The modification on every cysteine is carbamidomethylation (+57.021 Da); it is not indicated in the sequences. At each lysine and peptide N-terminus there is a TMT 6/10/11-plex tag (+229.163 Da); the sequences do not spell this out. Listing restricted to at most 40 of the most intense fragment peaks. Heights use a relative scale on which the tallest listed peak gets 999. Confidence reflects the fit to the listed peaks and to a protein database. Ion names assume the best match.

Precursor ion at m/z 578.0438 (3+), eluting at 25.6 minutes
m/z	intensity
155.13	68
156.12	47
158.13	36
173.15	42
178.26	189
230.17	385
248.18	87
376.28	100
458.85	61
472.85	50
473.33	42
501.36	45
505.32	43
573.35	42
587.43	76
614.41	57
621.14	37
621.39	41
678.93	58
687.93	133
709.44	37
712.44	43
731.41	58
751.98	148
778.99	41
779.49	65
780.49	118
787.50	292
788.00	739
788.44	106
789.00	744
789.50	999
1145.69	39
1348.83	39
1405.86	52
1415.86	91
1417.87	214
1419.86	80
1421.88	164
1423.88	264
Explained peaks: y(1) +K at 376.28, y(2) +E at 505.32, y(4) +PE at 731.41, y(5) +G at 788.44, y(6) +K at 1145.69, y(6) 2+ at 573.35, b(1) +K at 587.43, b(2) 2+ +K at 472.85, b(3) 2+ +G at 501.36, b(5) 2+ +PE at 614.41, b(6) 2+ +E at 678.93, tag ion at 230.17
Sequence: KKGPEEK (90%)
Modifications: only the fixed ones
Precursor mass error: +1.7 ppm
Cleavages seen: 5 of 6
Stretches of unproven order: P4-E5

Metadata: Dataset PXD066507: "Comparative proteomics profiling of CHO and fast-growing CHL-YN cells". Sample organism: Cricetulus griseus. Conditions of this sample: tmt channels: CHO-K1-IgG cells, CHL-YN-IgG cells, lung tissue (triplicates); fraction: 24. Digestion of the proteins employed trypsin. The measurements used Orbitrap Fusion Lumos as the mass spectrometer and HCD for fragmentation.